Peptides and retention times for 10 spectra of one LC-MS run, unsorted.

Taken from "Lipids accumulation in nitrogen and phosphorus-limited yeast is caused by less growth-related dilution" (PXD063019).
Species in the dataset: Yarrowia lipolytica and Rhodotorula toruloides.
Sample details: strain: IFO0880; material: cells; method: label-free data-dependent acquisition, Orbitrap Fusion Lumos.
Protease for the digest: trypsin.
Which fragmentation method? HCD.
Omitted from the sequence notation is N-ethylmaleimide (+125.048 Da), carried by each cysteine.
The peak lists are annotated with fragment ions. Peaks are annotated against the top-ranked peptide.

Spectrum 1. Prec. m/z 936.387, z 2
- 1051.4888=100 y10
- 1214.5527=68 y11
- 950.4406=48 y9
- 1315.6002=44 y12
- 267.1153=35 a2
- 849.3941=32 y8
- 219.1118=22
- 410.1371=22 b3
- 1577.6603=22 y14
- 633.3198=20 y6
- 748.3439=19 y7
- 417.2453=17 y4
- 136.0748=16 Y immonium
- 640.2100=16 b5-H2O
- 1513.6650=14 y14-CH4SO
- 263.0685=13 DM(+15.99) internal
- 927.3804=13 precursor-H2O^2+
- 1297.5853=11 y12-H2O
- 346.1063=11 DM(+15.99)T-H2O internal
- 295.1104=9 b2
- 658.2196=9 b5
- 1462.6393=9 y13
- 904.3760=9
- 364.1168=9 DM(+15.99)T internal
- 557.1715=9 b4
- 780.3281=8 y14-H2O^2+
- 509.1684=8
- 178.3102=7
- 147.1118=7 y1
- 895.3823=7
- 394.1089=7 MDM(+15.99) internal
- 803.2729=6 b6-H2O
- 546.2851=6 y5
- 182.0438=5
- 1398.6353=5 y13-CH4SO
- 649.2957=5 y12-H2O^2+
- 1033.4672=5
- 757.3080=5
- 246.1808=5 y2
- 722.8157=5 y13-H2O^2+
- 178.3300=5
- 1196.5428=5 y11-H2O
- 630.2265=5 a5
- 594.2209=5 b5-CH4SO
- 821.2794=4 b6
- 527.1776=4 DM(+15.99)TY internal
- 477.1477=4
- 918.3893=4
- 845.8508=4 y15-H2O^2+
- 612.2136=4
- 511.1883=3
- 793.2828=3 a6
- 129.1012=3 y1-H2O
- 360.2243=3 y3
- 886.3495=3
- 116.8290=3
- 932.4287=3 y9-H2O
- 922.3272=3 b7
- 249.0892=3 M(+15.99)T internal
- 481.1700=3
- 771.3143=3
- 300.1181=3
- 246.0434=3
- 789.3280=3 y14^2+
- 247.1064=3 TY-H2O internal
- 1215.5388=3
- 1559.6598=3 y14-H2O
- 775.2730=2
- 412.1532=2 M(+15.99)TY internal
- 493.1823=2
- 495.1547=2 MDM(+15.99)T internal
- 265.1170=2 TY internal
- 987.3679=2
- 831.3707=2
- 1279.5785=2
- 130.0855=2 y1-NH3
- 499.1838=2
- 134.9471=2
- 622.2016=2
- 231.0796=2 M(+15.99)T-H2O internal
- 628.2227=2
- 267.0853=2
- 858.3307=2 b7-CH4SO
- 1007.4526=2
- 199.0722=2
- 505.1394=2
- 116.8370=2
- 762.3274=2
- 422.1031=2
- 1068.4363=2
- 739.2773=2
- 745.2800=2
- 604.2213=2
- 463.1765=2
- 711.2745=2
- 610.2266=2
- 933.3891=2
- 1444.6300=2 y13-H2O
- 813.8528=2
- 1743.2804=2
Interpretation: YMDM(+15.99)TYTTTDSEGNVK [99%]
Recorded at 33.9 min

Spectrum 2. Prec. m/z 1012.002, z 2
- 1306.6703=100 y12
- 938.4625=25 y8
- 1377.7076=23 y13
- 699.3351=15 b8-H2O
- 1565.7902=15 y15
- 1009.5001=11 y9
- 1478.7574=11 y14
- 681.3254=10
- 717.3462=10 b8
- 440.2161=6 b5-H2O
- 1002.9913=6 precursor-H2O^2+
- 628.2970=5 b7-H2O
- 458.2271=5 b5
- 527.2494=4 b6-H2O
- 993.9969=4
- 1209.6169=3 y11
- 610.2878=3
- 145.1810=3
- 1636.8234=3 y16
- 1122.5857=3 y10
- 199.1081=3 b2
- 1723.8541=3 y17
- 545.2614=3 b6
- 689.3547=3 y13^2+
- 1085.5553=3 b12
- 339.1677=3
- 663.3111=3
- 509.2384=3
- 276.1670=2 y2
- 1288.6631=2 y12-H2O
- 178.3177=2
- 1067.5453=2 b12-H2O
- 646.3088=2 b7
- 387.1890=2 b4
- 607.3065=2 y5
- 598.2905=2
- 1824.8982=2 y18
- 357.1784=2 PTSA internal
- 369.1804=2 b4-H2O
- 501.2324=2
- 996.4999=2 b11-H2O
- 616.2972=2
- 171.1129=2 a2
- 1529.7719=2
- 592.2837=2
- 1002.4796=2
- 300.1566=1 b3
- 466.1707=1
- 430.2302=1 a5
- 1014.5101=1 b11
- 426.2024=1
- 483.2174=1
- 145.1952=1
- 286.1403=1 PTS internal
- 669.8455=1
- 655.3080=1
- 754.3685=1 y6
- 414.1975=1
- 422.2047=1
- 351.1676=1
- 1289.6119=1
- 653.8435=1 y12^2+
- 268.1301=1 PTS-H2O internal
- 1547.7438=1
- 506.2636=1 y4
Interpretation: TPTSASTAPSLAPSFTTETR [99%]
Recorded at 54.9 min

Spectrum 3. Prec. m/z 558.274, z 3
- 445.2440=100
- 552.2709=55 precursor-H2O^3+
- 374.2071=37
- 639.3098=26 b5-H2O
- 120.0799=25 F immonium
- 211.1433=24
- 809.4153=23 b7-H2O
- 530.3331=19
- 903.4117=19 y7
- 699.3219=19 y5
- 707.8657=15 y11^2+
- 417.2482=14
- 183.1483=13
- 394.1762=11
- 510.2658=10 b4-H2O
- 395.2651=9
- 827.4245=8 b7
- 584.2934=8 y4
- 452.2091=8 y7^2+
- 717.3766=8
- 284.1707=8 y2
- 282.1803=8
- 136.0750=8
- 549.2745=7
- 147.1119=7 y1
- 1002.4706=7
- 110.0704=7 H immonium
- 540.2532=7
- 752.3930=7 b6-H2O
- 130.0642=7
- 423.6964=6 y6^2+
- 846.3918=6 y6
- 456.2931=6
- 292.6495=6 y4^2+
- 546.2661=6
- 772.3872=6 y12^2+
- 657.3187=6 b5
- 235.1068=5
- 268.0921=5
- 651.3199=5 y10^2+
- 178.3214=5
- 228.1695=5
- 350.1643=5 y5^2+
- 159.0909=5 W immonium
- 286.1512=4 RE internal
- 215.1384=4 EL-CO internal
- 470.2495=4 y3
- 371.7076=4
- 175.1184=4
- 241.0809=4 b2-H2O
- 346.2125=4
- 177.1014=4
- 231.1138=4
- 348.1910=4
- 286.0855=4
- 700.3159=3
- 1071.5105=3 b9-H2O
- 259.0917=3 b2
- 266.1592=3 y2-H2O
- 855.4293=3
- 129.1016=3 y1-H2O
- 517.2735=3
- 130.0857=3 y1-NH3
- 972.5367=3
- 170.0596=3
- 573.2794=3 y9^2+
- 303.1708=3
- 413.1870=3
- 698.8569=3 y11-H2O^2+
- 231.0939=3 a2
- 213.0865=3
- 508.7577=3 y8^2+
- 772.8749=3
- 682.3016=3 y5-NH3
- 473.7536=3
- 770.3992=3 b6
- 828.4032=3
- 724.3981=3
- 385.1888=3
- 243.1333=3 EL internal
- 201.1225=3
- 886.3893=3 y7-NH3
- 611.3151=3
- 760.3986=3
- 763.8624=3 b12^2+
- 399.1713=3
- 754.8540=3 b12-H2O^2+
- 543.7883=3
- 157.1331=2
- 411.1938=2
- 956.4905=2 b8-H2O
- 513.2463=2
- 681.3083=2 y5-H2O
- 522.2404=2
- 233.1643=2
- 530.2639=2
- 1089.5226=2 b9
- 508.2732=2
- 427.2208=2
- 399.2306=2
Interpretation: EELRELGFDNWHK [99%]
Recorded at 52.2 min

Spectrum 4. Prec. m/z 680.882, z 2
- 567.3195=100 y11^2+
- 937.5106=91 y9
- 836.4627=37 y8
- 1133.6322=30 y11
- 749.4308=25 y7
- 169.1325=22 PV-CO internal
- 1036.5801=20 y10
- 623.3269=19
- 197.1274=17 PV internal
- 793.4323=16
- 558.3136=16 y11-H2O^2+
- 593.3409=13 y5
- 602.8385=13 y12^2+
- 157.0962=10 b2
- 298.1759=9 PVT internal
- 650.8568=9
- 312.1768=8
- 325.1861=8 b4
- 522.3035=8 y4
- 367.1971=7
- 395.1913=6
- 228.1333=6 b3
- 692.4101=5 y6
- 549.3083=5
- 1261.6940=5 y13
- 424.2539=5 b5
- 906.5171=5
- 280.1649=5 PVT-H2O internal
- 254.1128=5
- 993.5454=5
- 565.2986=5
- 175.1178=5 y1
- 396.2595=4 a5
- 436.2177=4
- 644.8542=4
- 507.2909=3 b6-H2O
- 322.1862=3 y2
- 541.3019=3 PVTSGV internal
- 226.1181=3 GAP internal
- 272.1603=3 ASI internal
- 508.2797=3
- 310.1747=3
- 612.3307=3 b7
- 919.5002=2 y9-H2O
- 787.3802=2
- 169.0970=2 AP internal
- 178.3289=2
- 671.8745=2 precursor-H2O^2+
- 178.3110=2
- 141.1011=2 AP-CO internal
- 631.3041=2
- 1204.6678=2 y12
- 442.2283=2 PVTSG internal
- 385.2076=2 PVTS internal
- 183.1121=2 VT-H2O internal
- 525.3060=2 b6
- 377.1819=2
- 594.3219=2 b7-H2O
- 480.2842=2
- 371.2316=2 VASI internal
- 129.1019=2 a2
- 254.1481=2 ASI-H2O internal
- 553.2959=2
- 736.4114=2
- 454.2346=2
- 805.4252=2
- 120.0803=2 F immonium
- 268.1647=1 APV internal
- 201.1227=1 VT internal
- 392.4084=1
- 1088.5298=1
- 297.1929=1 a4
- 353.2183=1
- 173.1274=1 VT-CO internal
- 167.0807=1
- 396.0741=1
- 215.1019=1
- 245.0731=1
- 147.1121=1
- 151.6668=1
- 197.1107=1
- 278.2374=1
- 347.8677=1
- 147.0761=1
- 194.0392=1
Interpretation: VGAPVTSGVASIFR [99%]
Recorded at 69.2 min

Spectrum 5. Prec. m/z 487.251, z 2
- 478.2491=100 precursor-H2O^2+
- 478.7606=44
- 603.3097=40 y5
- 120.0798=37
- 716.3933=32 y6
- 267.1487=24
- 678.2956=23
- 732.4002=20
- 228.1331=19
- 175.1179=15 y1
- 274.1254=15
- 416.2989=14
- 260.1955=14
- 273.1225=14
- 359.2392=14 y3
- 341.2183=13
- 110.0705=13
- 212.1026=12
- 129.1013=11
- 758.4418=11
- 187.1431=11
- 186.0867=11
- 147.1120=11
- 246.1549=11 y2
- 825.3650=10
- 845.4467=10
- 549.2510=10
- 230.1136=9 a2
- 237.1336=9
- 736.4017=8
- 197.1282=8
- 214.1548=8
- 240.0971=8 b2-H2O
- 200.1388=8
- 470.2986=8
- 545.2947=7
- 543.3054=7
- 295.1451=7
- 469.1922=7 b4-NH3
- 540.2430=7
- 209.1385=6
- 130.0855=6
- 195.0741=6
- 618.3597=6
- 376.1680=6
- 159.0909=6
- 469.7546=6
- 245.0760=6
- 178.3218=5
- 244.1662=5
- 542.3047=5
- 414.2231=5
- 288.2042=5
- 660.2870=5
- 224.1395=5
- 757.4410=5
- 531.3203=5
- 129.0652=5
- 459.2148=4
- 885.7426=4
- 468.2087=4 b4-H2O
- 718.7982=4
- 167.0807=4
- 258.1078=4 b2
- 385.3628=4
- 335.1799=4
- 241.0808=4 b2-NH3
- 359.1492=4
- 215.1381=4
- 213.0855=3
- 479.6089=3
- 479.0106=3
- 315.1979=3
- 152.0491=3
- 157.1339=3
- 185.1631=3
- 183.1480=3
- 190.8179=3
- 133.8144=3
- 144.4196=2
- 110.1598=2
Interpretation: QELDELAR [98%]
Recorded at 38.0 min

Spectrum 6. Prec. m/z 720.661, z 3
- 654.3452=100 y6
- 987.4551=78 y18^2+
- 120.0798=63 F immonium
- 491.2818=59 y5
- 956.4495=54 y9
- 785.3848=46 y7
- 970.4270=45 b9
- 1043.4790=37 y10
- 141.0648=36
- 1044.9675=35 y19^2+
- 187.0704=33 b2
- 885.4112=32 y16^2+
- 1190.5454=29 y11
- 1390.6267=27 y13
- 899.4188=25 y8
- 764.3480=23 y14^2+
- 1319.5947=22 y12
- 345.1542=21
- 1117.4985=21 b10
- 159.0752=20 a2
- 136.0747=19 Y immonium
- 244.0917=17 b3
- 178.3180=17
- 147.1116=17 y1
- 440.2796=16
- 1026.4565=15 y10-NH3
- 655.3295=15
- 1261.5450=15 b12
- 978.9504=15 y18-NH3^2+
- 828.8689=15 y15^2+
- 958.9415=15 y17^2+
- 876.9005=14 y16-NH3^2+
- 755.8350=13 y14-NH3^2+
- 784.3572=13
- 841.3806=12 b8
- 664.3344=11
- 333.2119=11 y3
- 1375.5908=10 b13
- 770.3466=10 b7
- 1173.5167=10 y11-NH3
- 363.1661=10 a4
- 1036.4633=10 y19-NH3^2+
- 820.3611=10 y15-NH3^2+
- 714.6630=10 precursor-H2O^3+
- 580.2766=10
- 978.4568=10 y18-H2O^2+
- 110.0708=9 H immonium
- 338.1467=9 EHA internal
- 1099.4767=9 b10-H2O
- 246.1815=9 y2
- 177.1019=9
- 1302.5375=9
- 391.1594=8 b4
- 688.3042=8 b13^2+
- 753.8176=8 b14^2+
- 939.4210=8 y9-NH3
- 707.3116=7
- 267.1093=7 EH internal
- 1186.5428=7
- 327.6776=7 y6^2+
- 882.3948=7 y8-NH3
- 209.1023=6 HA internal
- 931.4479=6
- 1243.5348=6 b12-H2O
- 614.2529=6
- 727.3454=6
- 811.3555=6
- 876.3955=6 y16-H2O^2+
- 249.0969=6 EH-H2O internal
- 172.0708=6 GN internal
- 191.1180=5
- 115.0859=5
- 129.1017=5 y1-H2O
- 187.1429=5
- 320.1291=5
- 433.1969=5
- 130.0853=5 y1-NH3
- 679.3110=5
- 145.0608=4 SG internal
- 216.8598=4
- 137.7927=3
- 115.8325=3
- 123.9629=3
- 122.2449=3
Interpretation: ADGFIEHAEFSGNMYGTSVK [99%]
Recorded at 69.4 min

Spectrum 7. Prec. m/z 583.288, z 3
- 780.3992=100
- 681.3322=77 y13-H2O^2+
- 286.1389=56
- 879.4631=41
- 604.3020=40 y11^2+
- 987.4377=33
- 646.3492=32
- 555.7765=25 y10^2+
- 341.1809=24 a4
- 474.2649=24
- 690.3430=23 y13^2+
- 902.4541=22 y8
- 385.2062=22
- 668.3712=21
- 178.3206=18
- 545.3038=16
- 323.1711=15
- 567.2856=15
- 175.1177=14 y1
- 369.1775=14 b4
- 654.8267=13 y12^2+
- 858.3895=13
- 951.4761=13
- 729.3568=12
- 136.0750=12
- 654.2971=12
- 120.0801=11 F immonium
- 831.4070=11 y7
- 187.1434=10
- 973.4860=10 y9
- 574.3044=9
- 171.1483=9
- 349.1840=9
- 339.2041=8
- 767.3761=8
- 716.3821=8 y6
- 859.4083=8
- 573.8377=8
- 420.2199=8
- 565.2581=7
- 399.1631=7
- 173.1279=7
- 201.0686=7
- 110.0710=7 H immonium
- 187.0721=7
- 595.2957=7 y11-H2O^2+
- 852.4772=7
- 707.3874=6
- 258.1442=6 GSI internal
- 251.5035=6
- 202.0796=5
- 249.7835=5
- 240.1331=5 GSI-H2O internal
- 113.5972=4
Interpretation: (-17.03)-QGSIATPHAADGFISHR [99%]
Recorded at 49.0 min

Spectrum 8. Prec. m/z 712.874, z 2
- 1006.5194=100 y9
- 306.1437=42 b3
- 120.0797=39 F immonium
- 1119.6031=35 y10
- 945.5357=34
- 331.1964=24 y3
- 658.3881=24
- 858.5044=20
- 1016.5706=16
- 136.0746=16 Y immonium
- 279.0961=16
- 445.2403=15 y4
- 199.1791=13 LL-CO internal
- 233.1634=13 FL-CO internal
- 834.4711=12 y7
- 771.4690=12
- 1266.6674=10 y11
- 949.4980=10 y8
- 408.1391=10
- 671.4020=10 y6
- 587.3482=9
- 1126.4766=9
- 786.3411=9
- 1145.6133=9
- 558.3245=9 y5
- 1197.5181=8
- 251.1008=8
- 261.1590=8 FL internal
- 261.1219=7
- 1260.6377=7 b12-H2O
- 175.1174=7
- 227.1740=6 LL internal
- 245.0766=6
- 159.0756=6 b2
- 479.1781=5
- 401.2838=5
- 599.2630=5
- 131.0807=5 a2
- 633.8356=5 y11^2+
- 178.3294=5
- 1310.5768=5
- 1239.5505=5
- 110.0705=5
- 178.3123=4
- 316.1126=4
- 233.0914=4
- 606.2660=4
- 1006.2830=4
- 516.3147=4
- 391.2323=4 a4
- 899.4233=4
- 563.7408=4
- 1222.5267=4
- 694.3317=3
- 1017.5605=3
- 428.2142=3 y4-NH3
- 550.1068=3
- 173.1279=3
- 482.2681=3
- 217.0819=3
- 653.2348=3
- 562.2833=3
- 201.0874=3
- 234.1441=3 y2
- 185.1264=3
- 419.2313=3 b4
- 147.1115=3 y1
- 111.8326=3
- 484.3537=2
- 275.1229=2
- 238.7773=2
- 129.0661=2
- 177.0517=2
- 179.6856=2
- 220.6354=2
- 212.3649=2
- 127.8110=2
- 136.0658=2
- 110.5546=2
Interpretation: SAFLGDYLLNPSK [99%]
Likely interfering peptide: YDEASSLAADLLR/2 at m/z 712.36, with 175.12 [y1] | 279.10 [b2] | 401.28 [y3] | 408.14 [b3] | 479.18 [b4] | 516.31 [y4] | 587.35 [y5] | 653.23 [b6] | 658.39 [y6] | 771.47 [y7] | 858.50 [y8] | 945.54 [y9] | 1016.57 [y10] | 1145.61 [y11]
Recorded at 75.9 min

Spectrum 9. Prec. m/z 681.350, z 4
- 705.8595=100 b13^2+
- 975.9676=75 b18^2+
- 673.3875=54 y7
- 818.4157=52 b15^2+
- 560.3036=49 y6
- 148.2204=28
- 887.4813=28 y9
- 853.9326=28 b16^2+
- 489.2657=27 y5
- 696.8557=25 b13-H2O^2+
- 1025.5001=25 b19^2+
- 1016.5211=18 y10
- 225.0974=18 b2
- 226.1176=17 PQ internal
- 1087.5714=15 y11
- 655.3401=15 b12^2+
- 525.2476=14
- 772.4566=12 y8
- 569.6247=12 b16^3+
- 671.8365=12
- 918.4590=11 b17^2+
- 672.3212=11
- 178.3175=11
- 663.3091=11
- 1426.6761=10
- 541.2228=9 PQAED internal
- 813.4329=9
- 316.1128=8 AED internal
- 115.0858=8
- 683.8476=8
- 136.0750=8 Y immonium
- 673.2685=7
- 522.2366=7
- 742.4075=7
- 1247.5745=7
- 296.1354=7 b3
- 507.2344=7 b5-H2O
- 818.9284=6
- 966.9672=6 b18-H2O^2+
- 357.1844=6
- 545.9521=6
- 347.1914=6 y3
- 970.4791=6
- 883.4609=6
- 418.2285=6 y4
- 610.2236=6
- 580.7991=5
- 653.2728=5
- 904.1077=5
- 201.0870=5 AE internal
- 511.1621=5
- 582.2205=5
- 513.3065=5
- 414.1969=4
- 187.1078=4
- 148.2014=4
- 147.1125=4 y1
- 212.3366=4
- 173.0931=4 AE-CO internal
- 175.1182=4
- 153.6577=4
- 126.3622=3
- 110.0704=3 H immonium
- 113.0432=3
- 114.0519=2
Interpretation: SHAQTPGLTRPYTPQAEDVIAAAAEK [99%]
Recorded at 55.0 min

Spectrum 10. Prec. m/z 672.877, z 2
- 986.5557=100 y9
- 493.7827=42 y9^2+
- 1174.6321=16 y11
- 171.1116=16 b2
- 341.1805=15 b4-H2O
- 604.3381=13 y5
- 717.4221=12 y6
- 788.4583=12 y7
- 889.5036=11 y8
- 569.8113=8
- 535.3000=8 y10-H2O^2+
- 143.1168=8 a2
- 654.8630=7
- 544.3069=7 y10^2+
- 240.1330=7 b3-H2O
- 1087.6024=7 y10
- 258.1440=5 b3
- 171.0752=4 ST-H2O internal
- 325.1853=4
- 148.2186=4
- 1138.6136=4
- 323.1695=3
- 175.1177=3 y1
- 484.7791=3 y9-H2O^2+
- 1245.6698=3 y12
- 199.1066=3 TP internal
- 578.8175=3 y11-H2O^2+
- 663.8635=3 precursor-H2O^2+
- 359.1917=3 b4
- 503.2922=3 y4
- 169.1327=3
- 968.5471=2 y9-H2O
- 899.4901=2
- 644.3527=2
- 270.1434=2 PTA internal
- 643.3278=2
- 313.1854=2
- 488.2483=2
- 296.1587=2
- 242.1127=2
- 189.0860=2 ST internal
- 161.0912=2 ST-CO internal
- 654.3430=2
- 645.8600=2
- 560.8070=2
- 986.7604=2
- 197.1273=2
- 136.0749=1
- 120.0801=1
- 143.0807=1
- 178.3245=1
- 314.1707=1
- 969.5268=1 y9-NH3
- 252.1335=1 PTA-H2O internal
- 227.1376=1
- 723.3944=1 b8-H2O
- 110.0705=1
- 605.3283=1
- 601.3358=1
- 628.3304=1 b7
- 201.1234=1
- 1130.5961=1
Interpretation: VASTPTAITNTIR [99%]
Recorded at 46.6 min